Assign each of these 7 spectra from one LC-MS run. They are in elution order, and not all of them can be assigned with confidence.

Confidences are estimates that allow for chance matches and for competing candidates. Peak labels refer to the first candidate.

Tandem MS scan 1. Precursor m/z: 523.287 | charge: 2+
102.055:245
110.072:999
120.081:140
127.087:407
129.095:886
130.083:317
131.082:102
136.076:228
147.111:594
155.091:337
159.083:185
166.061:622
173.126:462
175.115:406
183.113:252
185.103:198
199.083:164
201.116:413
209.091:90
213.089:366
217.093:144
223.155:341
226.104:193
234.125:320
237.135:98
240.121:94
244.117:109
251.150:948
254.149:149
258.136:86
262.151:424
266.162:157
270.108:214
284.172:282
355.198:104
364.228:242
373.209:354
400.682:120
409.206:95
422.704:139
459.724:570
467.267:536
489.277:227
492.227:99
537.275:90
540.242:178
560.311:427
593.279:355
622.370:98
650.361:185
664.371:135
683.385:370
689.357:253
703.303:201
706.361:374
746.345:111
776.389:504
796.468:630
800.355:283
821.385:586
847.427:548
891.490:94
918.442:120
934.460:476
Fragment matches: 102.055 imm(E), 127.087 a2, 136.076 imm(Y), 147.111 y1, 355.198 y3-H2O, 373.209 y3, 664.371 y5, 891.490 y7
Sequence: GPNIYKPEK
Reliability: uncertain

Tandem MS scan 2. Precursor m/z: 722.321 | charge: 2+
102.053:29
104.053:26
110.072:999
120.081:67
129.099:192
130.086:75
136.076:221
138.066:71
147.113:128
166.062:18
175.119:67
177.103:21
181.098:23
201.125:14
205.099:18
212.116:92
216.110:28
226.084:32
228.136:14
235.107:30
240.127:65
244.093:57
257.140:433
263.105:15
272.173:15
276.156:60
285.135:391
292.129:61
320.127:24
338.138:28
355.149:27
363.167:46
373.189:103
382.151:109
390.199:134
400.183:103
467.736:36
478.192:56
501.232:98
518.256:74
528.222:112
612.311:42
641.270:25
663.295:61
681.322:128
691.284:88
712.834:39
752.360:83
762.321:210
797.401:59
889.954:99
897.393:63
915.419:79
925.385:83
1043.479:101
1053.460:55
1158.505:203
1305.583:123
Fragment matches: 110.072 imm(H), 120.081 imm(F), 130.086 y1-NH3, 136.076 imm(Y), 147.113 y1, 226.084 int(NE-H2O), 235.107 int(AY), 244.093 int(NE), 257.140 a2, 263.105 int(FD), 276.156 y2, 285.135 b2, 292.129 int(YQ), 363.167 int(AYQ), 382.151 b3-H2O, 390.199 y3, 501.232 y4-NH3, 518.256 y4, 528.222 b5, 681.322 y5, 691.284 b6, 752.360 y6, 762.321 b7, 897.393 a8, 915.419 y7, 925.385 b8, 1043.479 y9, 1158.505 y10, 1305.583 y11
Sequence: HFDGAYAYQNEK with an M+1 precursor
Reliability: secure
Modified residues: none; Bond coverage: 10 of 11; Source protein: aldose reductase (AKR1E2, A0A8V0YKB8); Organism: Gallus gallus

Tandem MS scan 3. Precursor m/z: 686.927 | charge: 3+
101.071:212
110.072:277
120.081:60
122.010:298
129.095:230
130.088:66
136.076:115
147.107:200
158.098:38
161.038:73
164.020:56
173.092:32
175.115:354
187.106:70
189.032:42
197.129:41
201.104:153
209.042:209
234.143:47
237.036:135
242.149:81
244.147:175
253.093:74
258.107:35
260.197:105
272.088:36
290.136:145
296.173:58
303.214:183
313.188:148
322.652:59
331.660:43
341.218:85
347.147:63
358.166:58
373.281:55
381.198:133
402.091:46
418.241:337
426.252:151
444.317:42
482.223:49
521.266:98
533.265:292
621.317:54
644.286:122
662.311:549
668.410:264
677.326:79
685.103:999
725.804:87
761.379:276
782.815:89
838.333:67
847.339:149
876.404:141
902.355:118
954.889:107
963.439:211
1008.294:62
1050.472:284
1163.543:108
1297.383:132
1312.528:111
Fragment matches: 101.071 imm(Q), 110.072 imm(H), 122.010 a1, 130.088 y1-NH3, 209.042 a2, 237.036 b2, 253.093 int(DH), 258.107 int(QE), 303.214 y2, 322.652 y5-H2O++, 331.660 y5++, 381.198 y6++, 402.091 int(DHC(mmts)), 418.241 y3, 482.223 y8++, 533.265 y4, 662.311 y5, 761.379 y6, 782.815 y13++, 838.333 y14-H2O++, 847.339 y14++, 876.404 y7, 902.355 y15-H2O++, 954.889 y16++, 963.439 y8, 1008.294 b8, 1050.472 y9, 1163.543 y10, 1297.383 b11
Sequence: C(mmts)SQEDHC(mmts)LSSDVEDDRK with an M+1 precursor
Reliability: secure
Modified residues: methylthio (MMTS) blocking on C1 and methylthio (MMTS) blocking on C7; Bond coverage: 13 of 16; Source protein: LIM and cysteine rich domains 1 (LMCD1, E1BQR6); Organism: Gallus gallus

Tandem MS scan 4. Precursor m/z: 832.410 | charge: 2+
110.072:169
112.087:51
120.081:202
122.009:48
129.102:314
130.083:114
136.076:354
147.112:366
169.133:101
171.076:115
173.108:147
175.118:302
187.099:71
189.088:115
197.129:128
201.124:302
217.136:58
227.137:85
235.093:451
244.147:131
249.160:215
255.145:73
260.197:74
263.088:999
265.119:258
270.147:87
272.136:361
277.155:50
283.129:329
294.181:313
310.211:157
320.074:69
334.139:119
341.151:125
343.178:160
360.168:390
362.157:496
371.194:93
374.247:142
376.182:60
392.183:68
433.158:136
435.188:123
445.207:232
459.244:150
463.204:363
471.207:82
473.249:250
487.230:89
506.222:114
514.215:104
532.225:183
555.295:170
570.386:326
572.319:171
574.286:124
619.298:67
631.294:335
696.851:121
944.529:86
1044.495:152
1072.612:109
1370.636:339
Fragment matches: 110.072 imm(H), 129.102 y1-H2O, 136.076 imm(Y), 147.112 y1, 249.160 a2, 277.155 b2, 392.183 b3, 506.222 b4, 619.298 b5, 631.294 y5, 1044.495 y8, 1370.636 b11-NH3
Sequence: YLDNIYLHPEEEK with an M+1 precursor
Reliability: favoured

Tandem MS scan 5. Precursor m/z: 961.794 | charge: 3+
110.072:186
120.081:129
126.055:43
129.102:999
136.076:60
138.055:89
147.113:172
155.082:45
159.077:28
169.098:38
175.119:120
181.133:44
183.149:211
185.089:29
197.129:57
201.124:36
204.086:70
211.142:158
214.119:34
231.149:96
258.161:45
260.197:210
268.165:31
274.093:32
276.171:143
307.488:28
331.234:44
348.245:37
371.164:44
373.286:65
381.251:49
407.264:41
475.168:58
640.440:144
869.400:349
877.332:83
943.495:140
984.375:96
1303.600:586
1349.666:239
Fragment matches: 110.072 imm(H), 120.081 imm(F), 129.102 y1-H2O, 147.113 y1, 258.161 b2-H2O, 260.197 y2, 268.165 int(GPL), 276.171 b2, 381.251 int(GPLI), 475.168 int(PLC(mmts)D), 640.440 y6, 869.400 y24+++, 1303.600 y24++
Sequence: KFPLC(mmts)DGSHTQHNDETGDNVGPLIIK with an M+2 precursor
Reliability: uncertain

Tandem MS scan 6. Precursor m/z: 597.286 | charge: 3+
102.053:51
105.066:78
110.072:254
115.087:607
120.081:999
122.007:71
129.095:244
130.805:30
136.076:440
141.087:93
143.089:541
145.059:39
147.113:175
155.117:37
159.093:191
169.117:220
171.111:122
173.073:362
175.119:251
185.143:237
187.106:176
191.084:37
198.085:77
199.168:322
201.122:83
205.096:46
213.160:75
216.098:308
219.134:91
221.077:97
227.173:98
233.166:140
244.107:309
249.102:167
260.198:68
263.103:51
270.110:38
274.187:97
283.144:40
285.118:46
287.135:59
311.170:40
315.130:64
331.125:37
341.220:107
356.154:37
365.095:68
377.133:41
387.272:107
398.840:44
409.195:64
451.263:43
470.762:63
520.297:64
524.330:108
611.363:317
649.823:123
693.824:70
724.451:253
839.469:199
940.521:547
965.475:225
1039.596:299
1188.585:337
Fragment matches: 110.072 imm(H), 115.087 a2, 175.119 y1, 216.098 int(GAS), 274.187 y2, 287.135 a4, 315.130 b4, 331.125 int(DGAS), 365.095 int(SQC(mmts)), 377.133 int(QC(mmts)V), 387.272 y3, 470.762 y8++, 520.297 y9++, 524.330 y4, 611.363 y5, 649.823 y11-H2O++, 693.824 y12-NH3++, 724.451 y6, 839.469 y7, 940.521 y8, 1039.596 y9, 1188.585 y10
Sequence: AADGASQC(mmts)VTDISHLVR with an M+1 precursor
Reliability: secure
Modified residues: methylthio (MMTS) blocking on C8; Bond coverage: 11 of 16; Source protein: Nuclear autoantigenic sperm protein (NASP, A0A8V1A5R8); Organism: Gallus gallus

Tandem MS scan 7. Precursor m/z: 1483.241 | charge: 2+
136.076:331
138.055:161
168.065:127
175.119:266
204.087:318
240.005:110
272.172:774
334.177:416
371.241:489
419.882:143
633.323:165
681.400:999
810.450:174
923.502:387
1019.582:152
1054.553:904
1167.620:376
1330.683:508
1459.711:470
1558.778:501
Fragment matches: 136.076 imm(Y), 175.119 y1, 272.172 y2, 334.177 b3, 371.241 y3, 633.323 b6, 681.400 y6, 923.502 y8, 1054.553 y9, 1167.620 y10, 1330.683 y11, 1459.711 y12, 1558.778 y13
Sequence: AVYLGELSNDQDVVEYIMNQPNVVPR with an M+3 precursor
Reliability: probable
Modified residues: none; Bond coverage: 12 of 25; Source protein: UDP-glucose ceramide glucosyltransferase-like 1 (UGGT1, A0A8V1A016); Organism: Gallus gallus

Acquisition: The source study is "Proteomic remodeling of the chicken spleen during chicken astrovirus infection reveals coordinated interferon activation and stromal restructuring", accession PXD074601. The sample is from Gallus gallus. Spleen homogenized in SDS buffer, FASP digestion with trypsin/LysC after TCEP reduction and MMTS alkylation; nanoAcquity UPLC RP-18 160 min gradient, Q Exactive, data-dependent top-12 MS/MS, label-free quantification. The sample: strain: specific-pathogen-free White Leghorn; material: spleen; time: 4 days post-infection. The proteins underwent trypsin digestion. These spectra were measured on Q Exactive.